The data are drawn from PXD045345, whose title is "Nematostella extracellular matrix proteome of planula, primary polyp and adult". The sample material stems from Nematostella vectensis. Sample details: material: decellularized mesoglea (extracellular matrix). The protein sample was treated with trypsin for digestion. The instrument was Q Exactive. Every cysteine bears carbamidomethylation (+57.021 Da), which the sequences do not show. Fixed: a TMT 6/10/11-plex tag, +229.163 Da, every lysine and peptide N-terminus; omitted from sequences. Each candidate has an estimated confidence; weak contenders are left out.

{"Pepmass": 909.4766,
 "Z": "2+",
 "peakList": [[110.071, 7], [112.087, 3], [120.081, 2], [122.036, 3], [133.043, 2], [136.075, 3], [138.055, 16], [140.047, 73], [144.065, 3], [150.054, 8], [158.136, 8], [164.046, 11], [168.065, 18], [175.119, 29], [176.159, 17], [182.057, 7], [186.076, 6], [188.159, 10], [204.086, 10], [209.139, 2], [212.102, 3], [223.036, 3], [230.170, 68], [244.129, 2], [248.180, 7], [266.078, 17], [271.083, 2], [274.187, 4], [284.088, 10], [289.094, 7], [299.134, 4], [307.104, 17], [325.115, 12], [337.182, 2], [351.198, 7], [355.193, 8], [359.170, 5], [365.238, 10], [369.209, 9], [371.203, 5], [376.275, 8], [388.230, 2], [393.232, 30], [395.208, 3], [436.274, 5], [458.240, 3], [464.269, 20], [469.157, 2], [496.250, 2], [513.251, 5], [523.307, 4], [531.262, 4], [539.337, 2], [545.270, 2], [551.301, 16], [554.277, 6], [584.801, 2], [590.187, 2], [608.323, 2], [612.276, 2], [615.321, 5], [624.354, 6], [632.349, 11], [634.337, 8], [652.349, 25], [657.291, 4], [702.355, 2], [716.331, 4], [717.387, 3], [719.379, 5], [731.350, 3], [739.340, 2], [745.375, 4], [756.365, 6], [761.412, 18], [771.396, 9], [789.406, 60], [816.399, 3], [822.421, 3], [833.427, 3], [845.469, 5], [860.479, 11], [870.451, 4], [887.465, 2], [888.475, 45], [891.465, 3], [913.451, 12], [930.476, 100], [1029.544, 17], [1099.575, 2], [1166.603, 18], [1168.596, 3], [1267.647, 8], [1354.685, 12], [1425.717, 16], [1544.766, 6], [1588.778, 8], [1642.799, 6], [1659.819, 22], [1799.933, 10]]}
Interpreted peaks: immonium H at 110.071, immonium R-NH3 at 112.087, immonium F at 120.081, immonium Y at 136.075, y1+ at 175.119, internal PN at 212.102, whole tag at 230.170, y2+ at 274.187, internal PNS at 299.134, internal PFN at 359.170, a1+ at 365.238, y3-NH3+ at 371.203, y3+ at 388.230, b1+ at 393.232, a2+ at 436.274, internal PFNV at 458.240, b2+ at 464.269, a3+ at 523.307, b3+ at 551.301, b9-H2O++ at 584.801, y5-NH3+ at 615.321, a4+ at 624.354, y5+ at 632.349, b4+ at 652.349, y6-NH3+ at 702.355, y6+ at 719.379, a5+ at 761.412, b5-H2O+ at 771.396, b5+ at 789.406, y7-NH3+ at 816.399, b13++ at 822.421, y7+ at 833.427, a6+ at 860.479, b6+ at 888.475, y8-NH3+ at 913.451, y8+ at 930.476, y9+ at 1029.544, b8+ at 1099.575, y10+ at 1166.603, b9-H2O+ at 1168.596, y11+ at 1267.647, y12+ at 1354.685, y13+ at 1425.717, b12+ at 1544.766
Proposed sequence: YASTHVPNSPFNVR - confident
Molecular formula: C79[13C]4H125N22[15N]O23
Monoisotopic mass: 1816.9423 Da
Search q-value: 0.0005
Order taken from the database: P10-F11